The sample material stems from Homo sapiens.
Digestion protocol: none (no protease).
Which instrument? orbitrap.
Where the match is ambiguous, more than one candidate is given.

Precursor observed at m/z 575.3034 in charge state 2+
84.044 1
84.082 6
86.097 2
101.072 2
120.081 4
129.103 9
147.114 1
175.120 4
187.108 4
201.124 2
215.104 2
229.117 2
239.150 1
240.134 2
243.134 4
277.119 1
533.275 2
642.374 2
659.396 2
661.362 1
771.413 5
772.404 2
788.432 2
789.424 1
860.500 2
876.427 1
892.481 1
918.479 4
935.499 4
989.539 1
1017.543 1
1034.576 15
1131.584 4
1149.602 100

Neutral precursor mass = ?
Neutral mass = 2 × (m/z − 1.00728) = 1148.592 Da.

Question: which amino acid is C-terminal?
Arginine, R.

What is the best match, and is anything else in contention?
DVFEQTRVR
Confidence: very high

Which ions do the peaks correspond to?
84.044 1 immonium E-H2O
84.082 6 ?
86.097 2 ?
101.072 2 immonium Q
120.081 4 immonium F
129.103 9 ?
147.114 1 ?
175.120 4 y1
187.108 4 a2
201.124 2 ?
215.104 2 b2
229.117 2 ?
239.150 1 ?
240.134 2 ?
243.134 4 ?
277.119 1 ?
533.275 2 ?
642.374 2 y5-NH3
659.396 2 y5
661.362 1 ?
771.413 5 y6-NH3
772.404 2 ?
788.432 2 y6
789.424 1 ?
860.500 2 ?
876.427 1 b7
892.481 1 ?
918.479 4 y7-NH3
935.499 4 y7
989.539 1 ?
1017.543 1 y8-NH3
1034.576 15 y8
1131.584 4 ?
1149.602 100 prec

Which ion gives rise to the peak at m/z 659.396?
Identity of m/z 659.396: y5 - the last 5 residues (QTRVR), charge 1+.